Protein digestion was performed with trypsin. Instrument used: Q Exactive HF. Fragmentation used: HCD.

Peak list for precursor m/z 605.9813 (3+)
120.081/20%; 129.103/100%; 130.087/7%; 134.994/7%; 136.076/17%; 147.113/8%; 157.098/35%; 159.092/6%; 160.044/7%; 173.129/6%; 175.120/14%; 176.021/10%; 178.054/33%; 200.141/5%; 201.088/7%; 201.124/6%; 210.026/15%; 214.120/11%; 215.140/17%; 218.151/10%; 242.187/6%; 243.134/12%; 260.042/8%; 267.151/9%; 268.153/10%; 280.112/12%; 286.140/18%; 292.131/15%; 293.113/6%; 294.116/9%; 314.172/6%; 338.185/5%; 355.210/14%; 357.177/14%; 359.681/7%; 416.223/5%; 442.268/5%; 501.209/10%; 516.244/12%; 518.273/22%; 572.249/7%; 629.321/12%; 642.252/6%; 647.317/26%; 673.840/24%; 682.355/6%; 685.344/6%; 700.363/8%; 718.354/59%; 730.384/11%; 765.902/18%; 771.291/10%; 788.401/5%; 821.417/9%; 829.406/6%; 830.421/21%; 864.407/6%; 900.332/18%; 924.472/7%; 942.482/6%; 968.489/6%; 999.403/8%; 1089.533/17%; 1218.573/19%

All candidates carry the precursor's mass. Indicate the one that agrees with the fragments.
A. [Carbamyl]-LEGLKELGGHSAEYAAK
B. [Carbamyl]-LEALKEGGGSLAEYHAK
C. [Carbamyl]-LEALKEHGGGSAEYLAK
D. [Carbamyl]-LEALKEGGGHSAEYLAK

Candidate B. Count the b and y ions that match: 6 for A, 17 for B, 12 for C and 12 for D.

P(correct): 90%
Marked peaks: 147.113: y1+, 218.151: y2+, 355.210: y3+, 518.273: y4+, 647.317: y5+, 718.354: y6+, 359.681: y6++, 416.223: y7++, 1089.533: y11+, 1218.573: y12+, 673.840: y13++, 730.384: y14++, 765.902: y15++, 830.421: y16++, 157.098: b1+, 286.140: b2+, 357.177: b3+, 130.087: y1-NH3+, 200.141: y2-H2O+, 201.124: y2-NH3+, 338.185: y3-NH3+, 821.417: y16-H2O++, 129.103: a1+, 201.088: internal EA, 242.187: internal LK, 293.113: internal EY, 314.172: internal EAL, 442.268: internal EALK, 501.209: internal AEYH, 136.076: immonium Y